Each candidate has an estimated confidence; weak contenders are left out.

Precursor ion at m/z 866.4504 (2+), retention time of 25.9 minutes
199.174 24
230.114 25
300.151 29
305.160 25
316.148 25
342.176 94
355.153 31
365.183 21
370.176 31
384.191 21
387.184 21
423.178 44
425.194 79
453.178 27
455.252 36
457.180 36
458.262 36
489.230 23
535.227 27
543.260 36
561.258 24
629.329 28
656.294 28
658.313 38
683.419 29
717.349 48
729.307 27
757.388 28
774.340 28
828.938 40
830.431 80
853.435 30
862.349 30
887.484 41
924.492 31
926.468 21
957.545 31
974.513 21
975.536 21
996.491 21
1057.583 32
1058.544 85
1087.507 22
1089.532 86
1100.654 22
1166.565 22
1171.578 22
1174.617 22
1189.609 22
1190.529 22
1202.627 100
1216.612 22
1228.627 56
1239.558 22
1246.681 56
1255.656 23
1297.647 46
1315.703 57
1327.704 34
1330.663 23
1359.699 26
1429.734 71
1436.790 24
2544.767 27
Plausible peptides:
1. VDTGIGMTKADLINNLG: 0.99
Formula: C73H126N20O26S
Explained intensity: 44%
Peak annotations: 300.151 [int. ADL], 316.148 [b3], 342.176 [int. INN], 355.153 [b4-H2O], 387.184 [int. DTGI], 543.260 [b6], 656.294 [b7-H2O], 828.938 [b16(2+)], 957.545 [y9], 974.513 [b10], 1058.544 [y10], 1089.532 [b11], 1171.578 [y11-H2O], 1174.617 [a12], 1189.609 [y11], 1202.627 [b12], 1228.627 [y12-H2O], 1246.681 [y12], 1297.647 [b13-H2O], 1315.703 [b13], 1359.699 [y13], 1429.734 [b14]

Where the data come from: The origin of the sample is Homo sapiens. Experimental condition: run type: fraction series; strain: IHW09093; material: HLA-homozygous B lymphoblastoid cells; medium: RPMI with 15% fetal bovine serum and sodium pyruvate; extract: HLA-DQ-bound peptides (SPVL3 antibody affinity eluate); fraction: RP-HPLC fraction 22. The peptides under study were measured in the absence of a protease digestion step. Analysis was carried out on TripleTOF 5600.